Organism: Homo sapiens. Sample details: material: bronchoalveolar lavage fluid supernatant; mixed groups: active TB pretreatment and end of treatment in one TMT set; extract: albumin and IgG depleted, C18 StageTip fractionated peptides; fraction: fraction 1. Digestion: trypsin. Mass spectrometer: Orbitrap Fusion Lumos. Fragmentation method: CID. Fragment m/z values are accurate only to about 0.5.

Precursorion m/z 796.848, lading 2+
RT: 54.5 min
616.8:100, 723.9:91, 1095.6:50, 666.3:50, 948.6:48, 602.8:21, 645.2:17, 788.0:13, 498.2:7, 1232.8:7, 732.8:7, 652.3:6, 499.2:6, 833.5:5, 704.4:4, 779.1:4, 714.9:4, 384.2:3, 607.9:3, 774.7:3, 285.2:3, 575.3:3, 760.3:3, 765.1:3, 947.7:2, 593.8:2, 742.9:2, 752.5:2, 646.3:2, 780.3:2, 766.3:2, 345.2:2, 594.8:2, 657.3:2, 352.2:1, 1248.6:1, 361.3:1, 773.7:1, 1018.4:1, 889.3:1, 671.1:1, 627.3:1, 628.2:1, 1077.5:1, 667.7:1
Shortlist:
1. (tmt)-DTEEEDFHVDQ (0.99)
Modified residues: a TMT 6/10/11-plex tag on the N-terminus
Elemental formula: C64[13C]4H98N15[15N]O28
Calculated monoisotopic mass: 1591.6841 Da
Organism: Homo sapiens
Cleavage: one end was not made by the enzyme
Order taken from the database: D1-E3
Fragment annotation: 616.8: b8++ | 723.9: b10++ | 1095.6: b7 | 666.3: b9++ | 948.6: b6 | 645.2: y5 | 788.0: prec-H2O++ | 498.2: y4 | 1232.8: b8 | 833.5: b5 | 704.4: b4 | 575.3: b3 | 760.3: y6 | 646.3: y5 isotope | 361.3: y3